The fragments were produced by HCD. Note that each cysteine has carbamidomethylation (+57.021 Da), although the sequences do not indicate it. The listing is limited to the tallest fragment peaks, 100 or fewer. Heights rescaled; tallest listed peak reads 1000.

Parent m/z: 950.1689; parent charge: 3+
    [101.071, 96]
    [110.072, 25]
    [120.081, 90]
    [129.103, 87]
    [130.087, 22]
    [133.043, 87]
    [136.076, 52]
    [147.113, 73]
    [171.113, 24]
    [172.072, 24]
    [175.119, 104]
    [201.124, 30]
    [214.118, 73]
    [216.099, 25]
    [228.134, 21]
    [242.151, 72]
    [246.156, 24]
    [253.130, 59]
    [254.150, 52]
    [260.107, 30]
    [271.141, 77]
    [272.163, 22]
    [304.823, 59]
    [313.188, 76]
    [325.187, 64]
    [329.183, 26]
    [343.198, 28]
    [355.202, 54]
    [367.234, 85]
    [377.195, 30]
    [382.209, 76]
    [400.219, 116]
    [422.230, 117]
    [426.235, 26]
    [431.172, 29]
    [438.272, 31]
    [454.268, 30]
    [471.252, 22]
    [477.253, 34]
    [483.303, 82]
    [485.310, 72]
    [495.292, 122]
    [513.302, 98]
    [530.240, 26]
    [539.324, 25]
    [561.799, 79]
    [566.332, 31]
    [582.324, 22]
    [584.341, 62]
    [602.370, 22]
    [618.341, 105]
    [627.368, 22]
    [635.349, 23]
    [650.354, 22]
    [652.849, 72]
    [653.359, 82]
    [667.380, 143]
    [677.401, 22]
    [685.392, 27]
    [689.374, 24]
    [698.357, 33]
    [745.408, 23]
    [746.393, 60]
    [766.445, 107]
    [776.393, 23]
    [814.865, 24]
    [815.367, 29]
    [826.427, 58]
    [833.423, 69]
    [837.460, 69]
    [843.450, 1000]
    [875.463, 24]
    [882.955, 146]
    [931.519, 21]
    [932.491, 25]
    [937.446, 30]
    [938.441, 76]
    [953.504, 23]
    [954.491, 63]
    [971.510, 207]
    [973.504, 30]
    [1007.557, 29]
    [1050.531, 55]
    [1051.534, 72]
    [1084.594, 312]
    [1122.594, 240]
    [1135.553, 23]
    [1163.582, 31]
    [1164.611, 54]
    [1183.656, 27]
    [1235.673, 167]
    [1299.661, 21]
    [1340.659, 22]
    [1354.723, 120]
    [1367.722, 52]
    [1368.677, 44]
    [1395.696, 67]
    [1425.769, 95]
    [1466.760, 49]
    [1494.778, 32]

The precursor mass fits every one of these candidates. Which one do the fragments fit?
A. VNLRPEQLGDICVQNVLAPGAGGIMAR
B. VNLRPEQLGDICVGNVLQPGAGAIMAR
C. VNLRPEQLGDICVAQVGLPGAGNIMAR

B, sequence VNLRPEQLGDICVGNVLQPGAGAIMAR. Matched b and y ion counts: 16 for A, 26 for B and 16 for C.

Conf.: almost certain, 99%
Explained peaks:
y1 175.12
y2 246.16
y3 377.20
y6 618.34
y7 689.37
y8 746.39
y9 843.45
y9++ 422.23
y10 971.51
y11 1084.59
y12 1183.66
y14 1354.72
b2 214.12
b4 483.30
b6++ 355.20
b7 837.46
b9 1007.56
b10 1122.59
b10++ 561.80
b11 1235.67
b12 1395.70
b12++ 698.36
b13 1494.78
b14++ 776.39
b15++ 833.42
b16++ 882.96
y9-NH3 826.43
y10-NH3 954.49
int. LG 171.11
int. GN 172.07
int. NL 228.13
int. QL 242.15
int. CV 260.11
int. VGN 271.14
int. AGAI 313.19
int. CVGN 431.17
int. VLQP 438.27
imm. Q 101.07
imm. C(cam) 133.04